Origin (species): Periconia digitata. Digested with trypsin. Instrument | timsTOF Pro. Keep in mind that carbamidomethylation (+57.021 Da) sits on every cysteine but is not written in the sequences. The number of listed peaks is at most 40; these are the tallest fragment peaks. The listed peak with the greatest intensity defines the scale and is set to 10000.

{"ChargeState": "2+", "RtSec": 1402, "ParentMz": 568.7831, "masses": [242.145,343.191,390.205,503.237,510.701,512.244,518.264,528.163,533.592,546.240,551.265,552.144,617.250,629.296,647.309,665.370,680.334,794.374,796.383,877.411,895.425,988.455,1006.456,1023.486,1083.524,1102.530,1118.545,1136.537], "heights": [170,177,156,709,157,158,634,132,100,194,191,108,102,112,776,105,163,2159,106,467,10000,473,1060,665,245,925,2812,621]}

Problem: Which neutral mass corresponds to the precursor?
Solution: The value is 1135.552 Da, the product of (m/z − 1.00728) and 2.

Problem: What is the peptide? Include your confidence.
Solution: LQTFEGAGWK (99%)

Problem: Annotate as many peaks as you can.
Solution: b2 at 242.15, b3 at 343.19, y3 at 390.21, y9-18^2 at 503.24, y9^2 at 512.24, y5 at 518.26, y6-18 at 629.30, y6 at 647.31, y7 at 794.37, y8-18 at 877.41, y8 at 895.43, y9-17 at 1006.46, y9 at 1023.49

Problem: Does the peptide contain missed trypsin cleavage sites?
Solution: There are none.

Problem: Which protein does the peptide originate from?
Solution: 1,3-beta-glucanosyltransferase (PDIGIT_LOCUS2756, A0A9W4U6I7), residues 233 to 242.

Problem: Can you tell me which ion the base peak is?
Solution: That peak, m/z 895.425, is y8: the last 8 residues (TFEGAGWK), charge 1+.